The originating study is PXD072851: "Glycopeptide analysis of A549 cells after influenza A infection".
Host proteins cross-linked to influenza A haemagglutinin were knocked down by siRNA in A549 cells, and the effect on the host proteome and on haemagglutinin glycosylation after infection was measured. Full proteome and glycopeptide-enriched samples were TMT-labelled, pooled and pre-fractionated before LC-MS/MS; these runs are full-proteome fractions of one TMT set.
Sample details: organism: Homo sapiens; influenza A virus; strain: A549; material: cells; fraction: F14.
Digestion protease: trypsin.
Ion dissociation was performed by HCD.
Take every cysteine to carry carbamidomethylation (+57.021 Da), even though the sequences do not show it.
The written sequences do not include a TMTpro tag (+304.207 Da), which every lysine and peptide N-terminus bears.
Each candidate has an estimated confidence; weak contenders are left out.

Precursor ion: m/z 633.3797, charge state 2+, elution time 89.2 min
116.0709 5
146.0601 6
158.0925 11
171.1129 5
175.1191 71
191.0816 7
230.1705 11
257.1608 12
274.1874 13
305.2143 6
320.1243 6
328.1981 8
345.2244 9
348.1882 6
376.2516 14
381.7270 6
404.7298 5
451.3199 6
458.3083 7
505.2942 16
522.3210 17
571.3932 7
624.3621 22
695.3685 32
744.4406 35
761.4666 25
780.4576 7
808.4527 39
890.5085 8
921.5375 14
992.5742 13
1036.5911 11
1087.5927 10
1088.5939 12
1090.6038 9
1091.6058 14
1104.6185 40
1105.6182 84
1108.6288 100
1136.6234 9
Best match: AEW[Trp->Kynurenin]LLAVR (prob. 0.90)
Modifications: oxidation to kynurenine on W3 | Monoisotopic mass: 1264.7464 Da | Share of listed intensity explained: 48% | Cleavages seen: 7 of 7 | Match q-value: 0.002 | Precursor neutral mass: 1264.745 Da | Residues the ladder does not order: none
Peak assignments: 158.09 is y1-NH3 | 171.11 is internal AV | 175.12 is y1 | 257.16 is y2-NH3 | 274.19 is y2 | 305.21 is intact tag | 320.12 is internal EW[Trp->Kynurenin] | 328.20 is y3-NH3 | 345.22 is y3 | 376.25 is b1 | 458.31 is y4 | 505.29 is b2 | 571.39 is y5 | 695.37 is b3 | 744.44 is y6-NH3 | 761.47 is y6 | 780.46 is a4 | 808.45 is b4 | 890.51 is y7 | 921.54 is b5 | 992.57 is b6